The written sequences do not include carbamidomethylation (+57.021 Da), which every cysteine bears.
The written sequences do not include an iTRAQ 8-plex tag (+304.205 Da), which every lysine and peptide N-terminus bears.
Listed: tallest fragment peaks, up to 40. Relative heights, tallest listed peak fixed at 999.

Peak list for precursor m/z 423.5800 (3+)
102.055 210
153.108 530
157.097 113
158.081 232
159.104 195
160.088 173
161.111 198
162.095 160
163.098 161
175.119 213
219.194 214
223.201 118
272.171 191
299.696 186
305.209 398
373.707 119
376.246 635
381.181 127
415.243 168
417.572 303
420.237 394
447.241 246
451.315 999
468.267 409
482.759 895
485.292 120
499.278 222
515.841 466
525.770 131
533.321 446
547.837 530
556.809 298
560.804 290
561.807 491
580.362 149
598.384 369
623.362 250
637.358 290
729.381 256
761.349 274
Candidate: AFGGFGRPR
Confidence: confident, 99%
Formula: C51[13C]7H89N18[15N]O13
Theoretical neutral mass: 1267.7092 Da
Error: +7.0 ppm
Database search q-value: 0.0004
Source protein: Uncharacterized protein (PTTT1_LOCUS17080, A0A8J9T135)
Organism: Phaeodactylum tricornutum
Order not fixed by the main ion series: G6-R7
Fragment assignments: y1 175.119, y2 272.171, intact tag 305.209, y7²⁺ 373.707, b1 376.246, precursor-H2O³⁺ 417.572, y8²⁺ 447.241, y4-NH3 468.267, y4 485.292, b7²⁺ 499.278, b4 637.358, y7-NH3 729.381

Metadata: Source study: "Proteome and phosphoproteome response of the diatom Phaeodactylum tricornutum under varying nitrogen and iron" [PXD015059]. organism=Phaeodactylum tricornutum. Sample details: material: cells. Digested with trypsin. Instrument for these spectra: LTQ Orbitrap Velos.